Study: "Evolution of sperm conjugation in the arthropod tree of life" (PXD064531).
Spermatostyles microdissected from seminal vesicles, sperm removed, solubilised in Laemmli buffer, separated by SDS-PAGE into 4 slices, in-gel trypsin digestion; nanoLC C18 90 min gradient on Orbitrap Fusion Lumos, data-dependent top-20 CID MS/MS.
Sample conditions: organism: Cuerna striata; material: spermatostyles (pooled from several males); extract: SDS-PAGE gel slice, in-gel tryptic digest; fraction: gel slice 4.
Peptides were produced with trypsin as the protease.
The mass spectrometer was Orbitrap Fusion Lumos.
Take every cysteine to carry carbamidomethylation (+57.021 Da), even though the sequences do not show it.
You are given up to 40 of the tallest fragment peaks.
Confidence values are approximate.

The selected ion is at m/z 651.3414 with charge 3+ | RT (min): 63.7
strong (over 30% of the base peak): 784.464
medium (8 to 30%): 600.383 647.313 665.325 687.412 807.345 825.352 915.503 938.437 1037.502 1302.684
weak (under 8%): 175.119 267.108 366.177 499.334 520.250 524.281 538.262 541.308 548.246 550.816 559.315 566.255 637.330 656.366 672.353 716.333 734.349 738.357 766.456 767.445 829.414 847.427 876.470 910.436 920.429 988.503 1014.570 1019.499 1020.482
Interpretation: EAVEHVCLVMPSTVRPK, probability 99%
Formula: C84H142N24O25S2; Monoisotopic mass: 1951.0019 Da; Precursor error: +0.2 ppm; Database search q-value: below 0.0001; Source protein: Pulmonary surfactant-associated protein B (g.27748, A0A1B6ELR6); Position in protein: 631-647; Neutral mass: 1951.002 Da; Order not fixed by the main ion series: E1-A2, V3-H5, V14-K17
Matched peaks: 499.33 -> y(4); 600.38 -> y(5); 687.41 -> y(6); 784.46 -> y(7); 915.50 -> y(8); 1014.57 -> y(9); 876.47 -> y(15)++; 566.26 -> b(5); 665.33 -> b(6); 825.35 -> b(7); 938.44 -> b(8); 1037.50 -> b(9); 766.46 -> y(7)-H2O; 767.45 -> y(7)-NH3; 548.25 -> b(5)-H2O; 647.31 -> b(6)-H2O; 807.35 -> b(7)-H2O; 920.43 -> b(8)-H2O; 1019.50 -> b(9)-H2O; 538.26 -> a(5); 637.33 -> a(6); 910.44 -> a(8); 267.11 -> int(EH); 366.18 -> int(VEH); 541.31 -> int(PSTVR)